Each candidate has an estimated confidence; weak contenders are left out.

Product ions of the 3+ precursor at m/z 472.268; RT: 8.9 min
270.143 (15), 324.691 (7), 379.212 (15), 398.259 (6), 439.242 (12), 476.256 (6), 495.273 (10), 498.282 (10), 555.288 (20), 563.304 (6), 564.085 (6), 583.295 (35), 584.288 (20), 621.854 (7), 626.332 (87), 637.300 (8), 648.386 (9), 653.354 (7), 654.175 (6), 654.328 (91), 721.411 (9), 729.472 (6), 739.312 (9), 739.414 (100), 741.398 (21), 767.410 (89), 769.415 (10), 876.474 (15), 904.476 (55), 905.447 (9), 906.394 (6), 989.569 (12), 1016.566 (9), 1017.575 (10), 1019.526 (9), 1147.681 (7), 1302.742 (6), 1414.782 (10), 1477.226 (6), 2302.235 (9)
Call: ARPNSGAIHLKPPG (confidence 99%)
Formula: C62H103N21O17; Calculated mass: 1413.7841 Da; Source protein: PHD finger protein 24 (Phf24, Q80TL4); Location: 387-400
Fragment matches: {"270.14": "y3", "648.39": "y6", "324.69": "y6^2", "439.24": "b4", "583.30": "b6", "654.33": "b7", "767.41": "b8", "904.48": "b9", "1017.58": "b10", "621.85": "b12^2", "637.30": "b7-NH3", "626.33": "a7", "739.41": "a8", "876.47": "a9", "1414.78": "p"}

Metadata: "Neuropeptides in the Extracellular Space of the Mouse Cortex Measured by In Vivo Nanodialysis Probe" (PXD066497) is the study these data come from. The specimen is from Mus musculus. Digestion protocol: none (no protease). The peptides were measured on timsTOF Pro.